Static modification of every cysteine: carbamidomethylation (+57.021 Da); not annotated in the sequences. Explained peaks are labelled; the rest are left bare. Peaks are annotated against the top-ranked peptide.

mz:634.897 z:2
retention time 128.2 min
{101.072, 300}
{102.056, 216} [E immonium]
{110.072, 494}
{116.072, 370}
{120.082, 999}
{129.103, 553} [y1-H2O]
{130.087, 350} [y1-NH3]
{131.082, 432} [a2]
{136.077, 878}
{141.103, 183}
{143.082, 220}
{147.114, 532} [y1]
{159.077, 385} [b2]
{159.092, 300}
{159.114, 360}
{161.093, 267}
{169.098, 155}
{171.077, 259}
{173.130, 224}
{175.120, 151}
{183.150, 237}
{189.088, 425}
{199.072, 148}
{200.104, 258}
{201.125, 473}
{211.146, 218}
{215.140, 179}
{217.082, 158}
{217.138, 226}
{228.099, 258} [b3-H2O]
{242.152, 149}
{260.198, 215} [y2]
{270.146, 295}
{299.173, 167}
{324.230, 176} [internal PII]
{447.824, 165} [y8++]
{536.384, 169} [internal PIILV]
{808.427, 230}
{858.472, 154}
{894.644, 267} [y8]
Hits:
* SASEPIILVVLK, 90%
Modifications: none; Chemical formula: C59H105N13O17; Monoisotopic mass: 1267.7751 Da; Explained intensity: 30%; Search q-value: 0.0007; Precursor neutral mass: 1267.779 Da; Order not shown by the fragments: S1-A2, S3-E4, P5-V10

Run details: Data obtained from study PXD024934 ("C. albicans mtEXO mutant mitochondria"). Taxon: Candida albicans. Conditions of this sample: material: isolated mitochondria; extract: FASP trypsin digest. Protease: trypsin. The instrument in this experiment was LTQ Orbitrap Elite; ions were fragmented by HCD.